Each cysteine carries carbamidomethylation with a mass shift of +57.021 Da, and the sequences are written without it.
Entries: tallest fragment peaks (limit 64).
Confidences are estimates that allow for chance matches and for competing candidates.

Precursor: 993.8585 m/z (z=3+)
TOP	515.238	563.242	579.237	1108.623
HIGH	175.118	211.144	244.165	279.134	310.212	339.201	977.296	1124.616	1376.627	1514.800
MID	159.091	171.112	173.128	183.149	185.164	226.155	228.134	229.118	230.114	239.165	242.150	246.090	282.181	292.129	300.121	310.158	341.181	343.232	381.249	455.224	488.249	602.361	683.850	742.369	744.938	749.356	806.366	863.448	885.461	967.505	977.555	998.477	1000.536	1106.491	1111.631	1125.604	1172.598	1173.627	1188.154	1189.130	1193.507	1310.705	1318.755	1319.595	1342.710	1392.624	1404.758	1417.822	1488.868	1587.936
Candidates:
- NMNPLLGRLVPLVAVGAANCINIPCM(ox)R (confidence 90%)
Calculated monoisotopic mass: 2978.5439 Da
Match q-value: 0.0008
From protein: Sideroflexin-1-3 (Sfxn1-3, Q9VN13)
Species: Drosophila melanogaster
Measured neutral mass: 2978.554 Da
Interpreted peaks: 175.118 is y1 | 579.237 is y4 | 806.366 is y6 | 1193.507 is y9 | 1392.624 is y12 | 1310.705 is y24^2 | 246.090 is b2 | 1108.623 is b10 | 1318.755 is b12 | 1417.822 is b13 | 1488.868 is b14 | 744.938 is b14^2 | 1587.936 is b15 | 515.238 is y4-CH4SO | 742.369 is y6-CH4SO | 228.134 is AVG internal | 310.212 is LVP internal | 381.249 is PLLG internal

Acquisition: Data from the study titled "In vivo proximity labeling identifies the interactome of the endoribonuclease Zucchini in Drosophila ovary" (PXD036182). Taxonomy: Drosophila melanogaster. Peptides were produced with trypsin as the protease. Spectra were acquired by HCD fragmentation; the instrument was Orbitrap Eclipse.